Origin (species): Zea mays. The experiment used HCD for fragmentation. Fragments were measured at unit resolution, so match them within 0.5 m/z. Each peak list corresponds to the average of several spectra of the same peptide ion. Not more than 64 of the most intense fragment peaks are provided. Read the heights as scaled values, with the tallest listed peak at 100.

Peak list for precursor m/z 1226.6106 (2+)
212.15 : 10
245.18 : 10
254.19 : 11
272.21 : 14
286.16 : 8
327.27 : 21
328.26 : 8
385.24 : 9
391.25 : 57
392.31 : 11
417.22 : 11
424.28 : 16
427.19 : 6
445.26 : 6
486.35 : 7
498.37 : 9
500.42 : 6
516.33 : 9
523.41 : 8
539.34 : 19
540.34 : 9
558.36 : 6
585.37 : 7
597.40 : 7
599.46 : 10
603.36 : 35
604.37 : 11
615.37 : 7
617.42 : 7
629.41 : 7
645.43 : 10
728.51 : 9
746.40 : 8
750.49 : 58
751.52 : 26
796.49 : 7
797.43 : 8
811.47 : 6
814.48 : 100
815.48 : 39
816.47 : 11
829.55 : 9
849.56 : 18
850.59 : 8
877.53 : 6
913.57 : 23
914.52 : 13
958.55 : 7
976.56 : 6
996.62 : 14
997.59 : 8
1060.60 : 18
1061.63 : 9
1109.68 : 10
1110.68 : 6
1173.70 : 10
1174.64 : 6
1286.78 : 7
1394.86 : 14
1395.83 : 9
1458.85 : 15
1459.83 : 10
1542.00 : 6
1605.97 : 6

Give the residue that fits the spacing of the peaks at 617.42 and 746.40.
The gap amounts to 128.98; the matching residue is glutamate (E) at residue mass 129.04.

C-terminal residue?
Lysine, K.

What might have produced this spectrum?
VATMLTETFGDLLFVPNPDPM[+15.9949]K (firm, 99%)

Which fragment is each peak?
391.25 = y_3, 603.36 = y_5, 814.48 = y_7, 913.57 = y_8, 1060.60 = y_9, 1173.70 = y_10, 1286.78 = y_11, 1458.85 = y_13, 1605.97 = y_14, 272.21 = b_3, 516.33 = b_5, 617.42 = b_6, 746.40 = b_7, 585.37 = y_5-18, 796.49 = y_7-18, 797.43 = y_7-17, 254.19 = b_3-18, 385.24 = b_4-18, 498.37 = b_5-18, 599.46 = b_6-18, 728.51 = b_7-18, 829.55 = b_8-18, 976.56 = b_9-18, 392.31 = y_3 13C, 604.37 = y_5 13C, 815.48 = y_7 13C, 914.52 = y_8 13C, 1061.63 = y_9 13C, 1174.64 = y_10 13C, 1459.83 = y_13 13C

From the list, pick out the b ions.
b3, b5, b6 and b7.

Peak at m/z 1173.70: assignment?
You are looking at y_10 at m/z 1173.70, which corresponds to the last 10 residues (LFVPNPDPMK), charge 1+.

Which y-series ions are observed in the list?
y3, y5, y7, y8, y9, y10, y11, y13 and y14.

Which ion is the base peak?
That peak, m/z 814.48, is y_7: the last 7 residues (PNPDPMK), charge 1+.